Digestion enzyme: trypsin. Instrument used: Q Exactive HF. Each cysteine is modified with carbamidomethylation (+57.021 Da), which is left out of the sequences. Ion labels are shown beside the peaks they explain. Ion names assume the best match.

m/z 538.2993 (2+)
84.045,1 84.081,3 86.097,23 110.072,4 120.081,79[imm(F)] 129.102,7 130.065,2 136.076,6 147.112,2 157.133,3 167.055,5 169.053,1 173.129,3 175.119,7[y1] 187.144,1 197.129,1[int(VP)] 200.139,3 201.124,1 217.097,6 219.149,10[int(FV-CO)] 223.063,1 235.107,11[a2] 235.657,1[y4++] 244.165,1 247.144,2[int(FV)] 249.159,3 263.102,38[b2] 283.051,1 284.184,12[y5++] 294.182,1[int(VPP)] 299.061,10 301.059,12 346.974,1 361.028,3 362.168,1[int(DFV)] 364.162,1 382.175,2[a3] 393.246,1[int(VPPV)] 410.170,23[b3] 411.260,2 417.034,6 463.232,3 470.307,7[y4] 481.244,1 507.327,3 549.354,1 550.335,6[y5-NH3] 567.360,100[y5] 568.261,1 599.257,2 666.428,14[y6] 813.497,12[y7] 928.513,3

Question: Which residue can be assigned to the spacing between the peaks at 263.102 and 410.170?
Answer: The two peaks differ by 147.068; this matches phenylalanine (F), residue mass 147.068.

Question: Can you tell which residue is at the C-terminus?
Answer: Arginine, written R.

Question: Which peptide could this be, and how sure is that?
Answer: FDFVPPVVR
Estimated probability: 0.99
Other possibilities: none

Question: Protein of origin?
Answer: Complement C3 (C3, P01024), residues 1246 to 1254.

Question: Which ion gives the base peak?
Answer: The signal at m/z 567.360 is annotated y5: the last 5 residues (PPVVR), charge 1+.

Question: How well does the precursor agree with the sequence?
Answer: m/z (calc) = 538.3004; error = -2.0 ppm.